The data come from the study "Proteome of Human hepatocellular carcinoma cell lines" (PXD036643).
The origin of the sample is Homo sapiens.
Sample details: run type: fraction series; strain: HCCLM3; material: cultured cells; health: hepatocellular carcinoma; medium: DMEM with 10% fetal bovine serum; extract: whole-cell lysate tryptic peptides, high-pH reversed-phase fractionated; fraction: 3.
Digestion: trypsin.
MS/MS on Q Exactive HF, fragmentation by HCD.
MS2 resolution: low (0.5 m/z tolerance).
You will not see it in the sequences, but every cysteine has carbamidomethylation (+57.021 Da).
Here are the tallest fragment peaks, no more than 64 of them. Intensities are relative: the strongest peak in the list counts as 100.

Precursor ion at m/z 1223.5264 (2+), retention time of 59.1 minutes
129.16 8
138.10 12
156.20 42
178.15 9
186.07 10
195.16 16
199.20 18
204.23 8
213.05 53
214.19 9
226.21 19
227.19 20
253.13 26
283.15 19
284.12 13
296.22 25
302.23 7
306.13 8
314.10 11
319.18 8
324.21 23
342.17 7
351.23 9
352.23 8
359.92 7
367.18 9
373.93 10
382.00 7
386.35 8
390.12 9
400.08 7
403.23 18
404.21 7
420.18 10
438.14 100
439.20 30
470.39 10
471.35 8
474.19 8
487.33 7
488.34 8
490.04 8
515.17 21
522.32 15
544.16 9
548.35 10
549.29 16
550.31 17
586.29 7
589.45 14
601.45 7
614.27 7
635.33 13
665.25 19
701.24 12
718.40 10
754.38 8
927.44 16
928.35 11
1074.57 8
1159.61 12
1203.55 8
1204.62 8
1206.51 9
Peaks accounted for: 156.20: y1 +H; 213.05: y2 +G; 438.14: y4 +PQ; 754.38: y7 +STQ; 227.19: b2 +LL; 314.10: b3 +S; 550.31: b5 +VH; 665.25: b6 +D; 927.44: b8 +FD; 1074.57: b9 +F; 1203.55: b10 +E; 138.10: y1-H2O; 195.16: y2-H2O; 420.18: y4-H2O; 549.29: y5-NH3; 296.22: b3-H2O; 199.20: a2; 522.32: a5; 439.20: y4 13C; 928.35: b8 13C
Suggested sequence: LLSVHDFDFEGDSDDSTQPQGH [very strong]
Formula: C104H148N28O41; Calculated mass: 2445.0357 Da; Error: +1.1 ppm; Intensity explained: 50%; Protein match: Melanophilin (MLPH, Q9BV36); Species: Homo sapiens; Neutral mass: 2445.038 Da; Specificity: one end was not made by the enzyme; Residues whose order the peaks leave open: V4-H5, F7-D8, G11-D15, S16-Q18, P19-Q20